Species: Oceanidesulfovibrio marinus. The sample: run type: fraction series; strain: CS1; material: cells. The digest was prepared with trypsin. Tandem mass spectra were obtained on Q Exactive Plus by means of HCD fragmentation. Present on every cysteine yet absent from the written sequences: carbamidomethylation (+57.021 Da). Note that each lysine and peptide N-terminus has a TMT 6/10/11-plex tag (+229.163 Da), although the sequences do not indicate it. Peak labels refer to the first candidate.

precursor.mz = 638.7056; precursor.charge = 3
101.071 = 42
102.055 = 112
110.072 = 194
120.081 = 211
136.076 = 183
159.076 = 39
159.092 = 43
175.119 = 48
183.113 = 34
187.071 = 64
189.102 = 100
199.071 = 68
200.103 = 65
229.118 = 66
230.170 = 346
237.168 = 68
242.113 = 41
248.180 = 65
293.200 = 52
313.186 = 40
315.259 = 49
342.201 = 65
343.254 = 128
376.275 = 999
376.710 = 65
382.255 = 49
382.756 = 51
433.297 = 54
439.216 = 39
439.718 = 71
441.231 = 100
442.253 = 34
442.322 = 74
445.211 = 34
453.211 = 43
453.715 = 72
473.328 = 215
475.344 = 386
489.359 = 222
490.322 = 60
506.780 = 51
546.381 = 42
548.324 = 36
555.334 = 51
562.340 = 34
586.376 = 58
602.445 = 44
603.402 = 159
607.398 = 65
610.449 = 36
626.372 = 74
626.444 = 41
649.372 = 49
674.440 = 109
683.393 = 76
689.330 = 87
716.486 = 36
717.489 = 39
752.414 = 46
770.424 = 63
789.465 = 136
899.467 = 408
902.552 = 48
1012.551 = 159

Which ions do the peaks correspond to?
y1 +K 376.28 | y2 +V 475.34 | y3 +Q 603.40 | y4 +A 674.44 | y5 +D 789.47 | y6 +L 902.55 | b2 +PD 442.25 | b3 +L 555.33 | b4 +A 626.37 | b5 +G 683.39 | b6 +S 770.42 | b7 +E 899.47 | b8 +I 1012.55 | y3-NH3 586.38 | b6-H2O 752.41 | int DA-CO 159.08 | int DA 187.07 | int AQ 200.10 | int DL 229.12 | int ILD 342.20 | Q immonium 101.07 | E immonium 102.06 | cleaved tag 230.17

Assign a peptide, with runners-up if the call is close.
1) PDLAGSEILDAQVK 0.99

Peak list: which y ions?
y1, y2, y3, y4, y5 and y6.